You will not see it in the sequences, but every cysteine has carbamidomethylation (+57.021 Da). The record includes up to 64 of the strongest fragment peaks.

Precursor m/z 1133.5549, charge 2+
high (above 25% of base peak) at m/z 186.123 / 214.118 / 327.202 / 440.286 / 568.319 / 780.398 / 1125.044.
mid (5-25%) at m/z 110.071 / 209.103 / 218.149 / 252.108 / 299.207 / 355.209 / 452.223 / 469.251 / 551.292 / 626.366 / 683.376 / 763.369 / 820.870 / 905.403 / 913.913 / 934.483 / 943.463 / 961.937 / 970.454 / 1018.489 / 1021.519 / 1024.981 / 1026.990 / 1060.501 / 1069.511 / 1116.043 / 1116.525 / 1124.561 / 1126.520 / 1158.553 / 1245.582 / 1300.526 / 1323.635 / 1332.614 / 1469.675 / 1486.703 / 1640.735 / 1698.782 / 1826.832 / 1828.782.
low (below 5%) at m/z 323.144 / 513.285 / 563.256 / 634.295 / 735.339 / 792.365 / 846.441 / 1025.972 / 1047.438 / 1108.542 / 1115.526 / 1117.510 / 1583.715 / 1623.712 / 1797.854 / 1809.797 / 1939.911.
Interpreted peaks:
m/z 218.149: y2 +AK
m/z 355.209: y3 +H
m/z 469.251: y4 +N
m/z 568.319: y5 +V
m/z 780.398: y7 +PD
m/z 943.463: y8 +Y
m/z 1158.553: y10 +SQ
m/z 1245.582: y11 +S
m/z 1332.614: y12 +S
m/z 1469.675: y13 +H
m/z 735.339: y13²⁺
m/z 1583.715: y14 +N
m/z 792.365: y14²⁺
m/z 1640.735: y15 +G
m/z 820.870: y15²⁺
m/z 1826.832: y16 +W
m/z 913.913: y16²⁺
m/z 1939.911: y17 +I
m/z 970.454: y17²⁺
m/z 1026.990: y18²⁺ +I
m/z 214.118: b2 +NV
m/z 327.202: b3 +I
m/z 440.286: b4 +I
m/z 626.366: b5 +W
m/z 934.483: b8 +GNH
m/z 1021.519: b9 +S
m/z 1108.542: b10 +S
m/z 1323.635: b12 +SQ
m/z 1486.703: b13 +Y
m/z 1698.782: b15 +PD
m/z 1797.854: b16 +V
m/z 1024.981: b18²⁺ +NH
m/z 1060.501: b19²⁺ +A
m/z 452.223: y4-NH3
m/z 551.292: y5-NH3
m/z 763.369: y7-NH3
m/z 1623.712: y15-NH3
m/z 1809.797: y16-NH3
m/z 905.403: y16-NH3²⁺
m/z 961.937: y17-NH3²⁺
m/z 1018.489: y18-NH3²⁺
m/z 186.123: a2
m/z 299.207: a3
m/z 1125.044: precursor-NH3²⁺
m/z 209.103: internal HA
m/z 252.108: internal NH
m/z 323.144: internal NHA
m/z 563.256: internal PDVNH
m/z 634.295: internal PDVNHA
m/z 110.071: Imm-H
Candidates:
- NVIIWGNHSSSQYPDVNHAK | 99%
Modified residues: none | Precursor mass error: +1.1 ppm | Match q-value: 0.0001 | Measured neutral mass: 2265.095 Da

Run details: Source species: Arabidopsis thaliana. Conditions of this sample: material: anthers; time: flower stage 12-15; genotype: wild type; extract: anti-FLAG immunoprecipitation. Enzymatic digestion was performed using trypsin. MS instrument: LTQ | fragmentation: HCD.